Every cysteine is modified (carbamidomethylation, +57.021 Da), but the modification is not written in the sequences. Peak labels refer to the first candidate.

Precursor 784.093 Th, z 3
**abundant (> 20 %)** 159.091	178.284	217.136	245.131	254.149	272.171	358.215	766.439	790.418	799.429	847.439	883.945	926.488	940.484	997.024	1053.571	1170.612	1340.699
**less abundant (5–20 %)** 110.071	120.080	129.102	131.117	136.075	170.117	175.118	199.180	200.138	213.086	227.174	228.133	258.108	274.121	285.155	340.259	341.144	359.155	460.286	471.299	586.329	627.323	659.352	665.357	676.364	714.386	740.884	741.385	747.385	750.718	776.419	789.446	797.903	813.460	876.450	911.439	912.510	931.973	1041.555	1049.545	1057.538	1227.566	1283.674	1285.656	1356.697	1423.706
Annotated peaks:
mz,ion
175.118,y(1)+
460.286,y(4)+
676.364,y(6)+
789.446,y(7)+
1057.538,y(9)+
1170.612,y(10)+
1285.656,y(11)+
1356.697,y(12)+
747.385,y(13)++
797.903,y(14)++
883.945,y(16)++
940.484,y(17)++
997.024,y(18)++
1053.571,y(19)++
245.131,b(2)+
358.215,b(3)+
471.299,b(4)+
931.973,y(17)-NH3++
217.136,a(2)+
199.180,internal-LL-CO
227.174,internal-LL
340.259,internal-LLI
110.071,H immonium
Matches:
- MLLIIATTHADIMHLTDSVVR - 99%
Elemental formula: C103H176N28O30S2; Calculated monoisotopic mass: 2349.2549 Da; Matched intensity: 42%; Protein: Nucleoporin NUP188 (NUP188, Q5SRE5); Protein's organism: Homo sapiens; Observed mass: 2349.257 Da; Order not shown by the fragments: M1-L2, A6-T7, M13-H14, T16-D17, S18-V20

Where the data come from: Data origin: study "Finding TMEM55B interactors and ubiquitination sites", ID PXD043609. The sample analysed here came from Homo sapiens. Conditions of this sample: strain: U2OS; material: cells; genotype: overexpression of TMEM55B-GFP; extract: GFP immunoprecipitation, gel bands. Cleaved with trypsin. MS/MS on Orbitrap Fusion Lumos, fragmentation by HCD.